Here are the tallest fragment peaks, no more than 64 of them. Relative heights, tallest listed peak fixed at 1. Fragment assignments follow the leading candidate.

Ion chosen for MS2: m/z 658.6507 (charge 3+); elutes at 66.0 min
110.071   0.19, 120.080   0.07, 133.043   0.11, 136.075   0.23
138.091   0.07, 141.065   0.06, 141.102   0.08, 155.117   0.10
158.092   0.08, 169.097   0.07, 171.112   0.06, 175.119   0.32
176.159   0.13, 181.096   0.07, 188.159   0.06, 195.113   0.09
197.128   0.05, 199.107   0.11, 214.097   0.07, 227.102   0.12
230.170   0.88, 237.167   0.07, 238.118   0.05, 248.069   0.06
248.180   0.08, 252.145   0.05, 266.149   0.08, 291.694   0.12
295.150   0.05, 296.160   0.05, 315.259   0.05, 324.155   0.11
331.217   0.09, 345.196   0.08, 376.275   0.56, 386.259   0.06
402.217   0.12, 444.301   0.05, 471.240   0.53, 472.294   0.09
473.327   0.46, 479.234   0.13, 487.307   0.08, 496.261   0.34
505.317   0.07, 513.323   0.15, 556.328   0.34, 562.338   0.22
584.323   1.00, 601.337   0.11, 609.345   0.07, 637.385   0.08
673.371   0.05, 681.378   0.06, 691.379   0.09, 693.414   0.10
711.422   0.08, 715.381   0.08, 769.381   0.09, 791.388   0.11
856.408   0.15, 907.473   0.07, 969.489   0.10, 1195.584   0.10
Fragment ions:
* 175.119 = y1 +R
* 496.261 = y4 +PSH
* 609.345 = y5 +I
* 769.381 = y6 +C[Carbamidomethyl]
* 856.408 = y7 +S
* 969.489 = y8 +L
* 1195.584 = y10 +PE
* 345.196 = b1 +[TMT6plex]-D
* 402.217 = b2 +G
* 158.092 = y1-NH3
* 295.150 = y2-NH3
* 479.234 = y4-NH3
* 471.240 = b3-H3PO4
* 584.323 = b4-H3PO4
* 681.378 = b5-H3PO4
* 907.473 = b7-H3PO4
* 324.155 = internal-PPE
* 110.071 = immonium H
* 133.043 = immonium C(cam)
* 230.170 = cleaved tag
Proposed peptides:
* [TMT6plex]-DGS[Phospho]LPPELSC[Carbamidomethyl]IPSHR, probability 0.99
PTMs: a TMT 6/10/11-plex tag on the N-terminus, phosphorylation on S3 and carbamidomethylation on C10 | Elemental formula: C78[13C]4H134N22[15N]O29PS | Monoisotopic mass: 1972.9281 Da | Intensity explained: 48% | Backbone bonds with an ion: 9 of 14 | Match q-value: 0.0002 | Source protein: FK506-binding protein 15 (FKBP15, Q5T1M5) | Location: 1022-1036 | Protein's organism: Homo sapiens | Observed mass: 1972.930 Da

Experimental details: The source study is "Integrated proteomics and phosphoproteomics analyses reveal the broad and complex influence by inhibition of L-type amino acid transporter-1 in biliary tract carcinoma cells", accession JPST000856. Taxonomy: Homo sapiens. Experimental condition: strain: KKU-100; material: biliary tract cancer cells; extract: IMAC phosphopeptide enrichment. Protein cleavage by trypsin. Acquisition instrument: Q Exactive.